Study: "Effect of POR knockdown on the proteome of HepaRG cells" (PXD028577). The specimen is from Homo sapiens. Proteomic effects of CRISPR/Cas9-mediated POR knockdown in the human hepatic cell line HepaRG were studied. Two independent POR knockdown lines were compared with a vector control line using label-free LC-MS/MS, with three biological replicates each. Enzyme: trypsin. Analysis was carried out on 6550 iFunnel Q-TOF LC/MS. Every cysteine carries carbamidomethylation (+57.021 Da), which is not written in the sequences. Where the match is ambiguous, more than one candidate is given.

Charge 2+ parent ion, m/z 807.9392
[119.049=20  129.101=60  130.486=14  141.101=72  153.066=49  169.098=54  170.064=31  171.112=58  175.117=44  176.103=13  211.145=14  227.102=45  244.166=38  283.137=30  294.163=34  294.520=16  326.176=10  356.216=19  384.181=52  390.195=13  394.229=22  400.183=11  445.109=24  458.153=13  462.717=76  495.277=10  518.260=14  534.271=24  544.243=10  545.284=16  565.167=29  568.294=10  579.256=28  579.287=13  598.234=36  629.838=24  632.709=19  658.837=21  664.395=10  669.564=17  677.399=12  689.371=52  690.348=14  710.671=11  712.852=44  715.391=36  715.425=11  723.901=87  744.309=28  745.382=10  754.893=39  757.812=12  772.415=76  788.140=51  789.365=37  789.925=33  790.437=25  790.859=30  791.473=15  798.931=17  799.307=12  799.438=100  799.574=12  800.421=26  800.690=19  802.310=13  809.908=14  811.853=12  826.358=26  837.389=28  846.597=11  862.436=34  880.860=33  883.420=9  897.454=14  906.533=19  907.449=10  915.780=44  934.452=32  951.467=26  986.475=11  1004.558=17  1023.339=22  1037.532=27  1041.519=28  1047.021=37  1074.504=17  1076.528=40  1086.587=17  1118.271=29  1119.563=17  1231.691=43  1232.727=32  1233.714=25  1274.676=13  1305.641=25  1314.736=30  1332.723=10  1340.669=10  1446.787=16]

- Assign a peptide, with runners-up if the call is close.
  APNTPDILEIEFKK
Assignment confidence: high
Other possibilities: none

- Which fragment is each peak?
  799.438 = prec-NH3^2+ | 723.901 = y12^2+ | 772.415 = y13^2+ | 141.101 = a2 | 129.101 = y1-H2O | 169.098 = b2 | 384.181 = b4 | 1231.691 = y10 | 715.391 = y12-NH3^2+ | 934.452 = b9-NH3 | 1314.736 = y11-H2O | 283.137 = b3 | 951.467 = b9 | 356.216 = internal-ILE | 906.533 = y7 | 798.931 = prec-H2O^2+ | 1446.787 = y12 | 568.294 = internal-PDILE | 1340.669 = b12 | 664.395 = y5 | 1332.723 = y11

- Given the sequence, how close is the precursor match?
  Error in ppm: -1.6 (calculated m/z 807.9405).

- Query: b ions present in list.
  b2, b3, b4, b9 and b12.

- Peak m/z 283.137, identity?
  The peak at m/z 283.137 is assigned to b3, which represents the first 3 residues (APN), charge 1+.

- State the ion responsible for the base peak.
  Ion prec-NH3^2+ is the peak at m/z 799.438: the whole peptide after loss of ammonia.